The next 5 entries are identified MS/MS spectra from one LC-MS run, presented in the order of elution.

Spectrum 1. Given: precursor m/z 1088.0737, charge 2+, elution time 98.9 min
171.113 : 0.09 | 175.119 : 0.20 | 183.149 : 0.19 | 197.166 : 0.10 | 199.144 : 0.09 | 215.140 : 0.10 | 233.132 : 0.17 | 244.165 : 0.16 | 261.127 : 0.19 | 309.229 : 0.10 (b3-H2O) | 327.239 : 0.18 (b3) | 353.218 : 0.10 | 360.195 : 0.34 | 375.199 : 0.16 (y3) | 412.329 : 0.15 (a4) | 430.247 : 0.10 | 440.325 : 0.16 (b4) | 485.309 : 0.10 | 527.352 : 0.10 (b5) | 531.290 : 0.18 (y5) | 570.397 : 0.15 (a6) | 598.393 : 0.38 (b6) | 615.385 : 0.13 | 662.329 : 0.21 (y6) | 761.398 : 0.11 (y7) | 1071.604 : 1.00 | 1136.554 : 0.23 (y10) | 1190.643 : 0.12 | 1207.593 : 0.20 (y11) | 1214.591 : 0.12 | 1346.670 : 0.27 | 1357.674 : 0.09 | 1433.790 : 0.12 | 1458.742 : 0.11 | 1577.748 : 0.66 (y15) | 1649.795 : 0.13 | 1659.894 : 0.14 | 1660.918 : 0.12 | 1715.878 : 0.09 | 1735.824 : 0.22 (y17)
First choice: KVVISAPSADAPMFVMGVNNK (99%)
Explained intensity: 42%

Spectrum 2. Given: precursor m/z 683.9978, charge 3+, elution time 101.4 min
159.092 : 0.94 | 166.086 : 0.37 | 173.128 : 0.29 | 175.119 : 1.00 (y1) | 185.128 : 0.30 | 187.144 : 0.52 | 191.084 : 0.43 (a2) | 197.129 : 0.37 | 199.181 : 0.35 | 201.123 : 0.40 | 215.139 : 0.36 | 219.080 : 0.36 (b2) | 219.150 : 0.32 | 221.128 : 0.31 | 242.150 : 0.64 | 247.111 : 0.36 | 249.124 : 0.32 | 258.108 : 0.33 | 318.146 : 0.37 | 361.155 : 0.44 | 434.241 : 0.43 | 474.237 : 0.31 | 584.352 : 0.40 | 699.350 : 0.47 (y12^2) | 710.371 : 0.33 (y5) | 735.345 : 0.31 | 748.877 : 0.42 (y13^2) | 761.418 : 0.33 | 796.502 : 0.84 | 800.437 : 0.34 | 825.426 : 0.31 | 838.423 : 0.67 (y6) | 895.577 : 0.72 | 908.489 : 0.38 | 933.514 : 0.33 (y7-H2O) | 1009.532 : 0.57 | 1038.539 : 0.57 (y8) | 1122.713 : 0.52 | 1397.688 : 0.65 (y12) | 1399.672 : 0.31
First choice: MSSTFVGNSTSIQEMFKR (90%)
Explained intensity: 29%

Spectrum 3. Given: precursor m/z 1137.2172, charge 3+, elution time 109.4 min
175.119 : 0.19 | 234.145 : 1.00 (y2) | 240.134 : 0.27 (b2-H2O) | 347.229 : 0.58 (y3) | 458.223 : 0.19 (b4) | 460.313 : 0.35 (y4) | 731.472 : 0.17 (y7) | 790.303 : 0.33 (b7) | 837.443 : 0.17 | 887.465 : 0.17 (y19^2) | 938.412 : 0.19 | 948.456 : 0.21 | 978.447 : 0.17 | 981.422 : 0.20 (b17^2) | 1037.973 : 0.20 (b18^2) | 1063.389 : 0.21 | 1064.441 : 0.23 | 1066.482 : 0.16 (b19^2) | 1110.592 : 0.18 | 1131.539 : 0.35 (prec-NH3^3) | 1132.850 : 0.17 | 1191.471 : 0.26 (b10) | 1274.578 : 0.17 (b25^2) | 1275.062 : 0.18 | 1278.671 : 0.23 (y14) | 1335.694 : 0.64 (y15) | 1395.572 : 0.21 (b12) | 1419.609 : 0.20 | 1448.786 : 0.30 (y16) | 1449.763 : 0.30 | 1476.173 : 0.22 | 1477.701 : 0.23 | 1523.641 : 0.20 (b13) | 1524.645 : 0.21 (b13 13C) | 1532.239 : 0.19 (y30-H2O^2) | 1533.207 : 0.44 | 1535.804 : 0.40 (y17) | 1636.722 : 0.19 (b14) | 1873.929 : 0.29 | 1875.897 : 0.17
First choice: KEAEGC[Carbamidomethyl]DC[Carbamidomethyl]LQGFQITHSLGGGTGSGMGTLLISK (90%)
Explained intensity: 65%

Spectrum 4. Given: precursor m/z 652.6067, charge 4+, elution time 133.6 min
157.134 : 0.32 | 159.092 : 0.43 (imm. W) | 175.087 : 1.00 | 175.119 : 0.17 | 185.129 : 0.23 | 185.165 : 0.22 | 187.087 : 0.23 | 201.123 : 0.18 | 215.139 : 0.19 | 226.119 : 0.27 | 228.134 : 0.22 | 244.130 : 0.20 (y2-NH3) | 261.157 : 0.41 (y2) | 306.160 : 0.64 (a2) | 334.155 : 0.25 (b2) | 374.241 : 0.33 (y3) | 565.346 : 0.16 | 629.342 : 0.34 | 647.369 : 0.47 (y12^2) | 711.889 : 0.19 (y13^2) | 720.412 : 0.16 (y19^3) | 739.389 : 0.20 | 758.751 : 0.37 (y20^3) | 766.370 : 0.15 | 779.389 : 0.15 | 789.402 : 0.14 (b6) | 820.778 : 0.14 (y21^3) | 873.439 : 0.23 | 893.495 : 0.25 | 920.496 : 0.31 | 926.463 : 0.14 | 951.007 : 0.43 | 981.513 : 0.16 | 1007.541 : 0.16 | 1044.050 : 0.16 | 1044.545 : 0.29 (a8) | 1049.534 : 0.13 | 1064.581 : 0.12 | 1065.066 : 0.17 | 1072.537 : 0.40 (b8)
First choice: FWDLRAPWIEPLRGPNGLDLNK (90%)
Explained intensity: 41%

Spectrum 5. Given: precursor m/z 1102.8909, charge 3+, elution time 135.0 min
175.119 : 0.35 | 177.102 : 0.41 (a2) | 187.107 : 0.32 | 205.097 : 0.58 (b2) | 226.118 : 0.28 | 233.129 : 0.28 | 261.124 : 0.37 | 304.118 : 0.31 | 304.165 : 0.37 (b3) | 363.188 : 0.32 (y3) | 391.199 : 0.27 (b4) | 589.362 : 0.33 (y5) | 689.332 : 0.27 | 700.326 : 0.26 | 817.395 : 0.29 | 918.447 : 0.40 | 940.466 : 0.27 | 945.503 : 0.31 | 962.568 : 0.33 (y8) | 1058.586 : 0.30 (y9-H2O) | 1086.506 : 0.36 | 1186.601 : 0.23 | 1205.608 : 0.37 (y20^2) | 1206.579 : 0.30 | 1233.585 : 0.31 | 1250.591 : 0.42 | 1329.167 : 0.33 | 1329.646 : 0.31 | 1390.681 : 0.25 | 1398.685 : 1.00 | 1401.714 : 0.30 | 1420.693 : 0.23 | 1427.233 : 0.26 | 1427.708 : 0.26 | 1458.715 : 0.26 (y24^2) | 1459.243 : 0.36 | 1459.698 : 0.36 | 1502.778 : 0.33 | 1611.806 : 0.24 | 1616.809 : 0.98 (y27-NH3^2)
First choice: GFVSPYFVTDTDRM[Oxidation]EVLQENPYILITDK (90%)
Explained intensity: 32%

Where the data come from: Enzymatic digestion was performed using trypsin. Acquired on Q Exactive.